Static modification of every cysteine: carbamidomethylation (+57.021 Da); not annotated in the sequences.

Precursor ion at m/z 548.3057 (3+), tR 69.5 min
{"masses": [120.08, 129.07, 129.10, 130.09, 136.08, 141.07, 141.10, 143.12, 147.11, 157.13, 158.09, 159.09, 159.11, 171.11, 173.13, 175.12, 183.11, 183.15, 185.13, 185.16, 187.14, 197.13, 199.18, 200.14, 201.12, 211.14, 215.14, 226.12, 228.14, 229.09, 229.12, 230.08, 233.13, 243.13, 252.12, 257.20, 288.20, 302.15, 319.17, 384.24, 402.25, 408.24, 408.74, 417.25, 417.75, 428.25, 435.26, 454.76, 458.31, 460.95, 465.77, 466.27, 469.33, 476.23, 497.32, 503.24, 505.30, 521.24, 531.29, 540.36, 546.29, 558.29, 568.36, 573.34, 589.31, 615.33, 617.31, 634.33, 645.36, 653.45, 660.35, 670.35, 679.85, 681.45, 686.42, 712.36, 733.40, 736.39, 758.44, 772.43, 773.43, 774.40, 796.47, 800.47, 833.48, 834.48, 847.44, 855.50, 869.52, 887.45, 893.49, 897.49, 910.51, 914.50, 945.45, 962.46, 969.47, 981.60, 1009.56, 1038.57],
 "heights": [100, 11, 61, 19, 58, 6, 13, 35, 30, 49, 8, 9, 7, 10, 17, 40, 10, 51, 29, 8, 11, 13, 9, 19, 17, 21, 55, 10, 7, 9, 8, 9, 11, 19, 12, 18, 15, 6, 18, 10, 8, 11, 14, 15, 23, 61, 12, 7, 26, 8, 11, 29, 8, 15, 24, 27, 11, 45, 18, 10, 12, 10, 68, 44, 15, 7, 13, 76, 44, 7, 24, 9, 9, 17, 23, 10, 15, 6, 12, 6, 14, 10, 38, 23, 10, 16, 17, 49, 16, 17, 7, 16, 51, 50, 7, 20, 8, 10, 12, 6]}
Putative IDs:
#1 RGGIIAIDNVLW[Oxidation]SGR 0.90
Monoisotopic mass: 1641.8951 Da; Mass error: +0.1 ppm; Backbone bonds with an ion: 10 of 14; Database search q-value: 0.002; From protein: Catechol-O-methyltransferase domain containing 1 (comtd1, A0A8C4GUG2); Protein's organism: Dicentrarchus labrax; Order not fixed by the main ion series: R1-I4, S13-G14
Fragment matches:
ion	m/z
y1-17	158.09
immonium W	159.09
y1	175.12
internal-GGI	228.14
y4-18(2+)	252.12
y3-17	302.15
y3	319.17
b4	384.24
a5	469.33
b5	497.32
y4-18	503.24
b10(2+)	505.30
y4	521.24
a6	540.36
b6	568.36
y5-17	617.31
y5	634.33
a7	653.45
b7	681.45
y6	733.40
b8	796.47
y7	847.44
b9-17	893.49
b9	910.51
y8-17	945.45
y8	962.46
b10	1009.56

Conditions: Derived from Dicentrarchus labrax. Serum proteins run briefly into SDS-PAGE, excised as a single band, trypsin digested; peptides separated by reverse-phase nanoLC (Vanquish Neo) and analysed label-free on an Orbitrap Exploris 480. Conditions of this sample: material: blood serum. The proteins underwent trypsin digestion. MS/MS acquired on Orbitrap Exploris 480.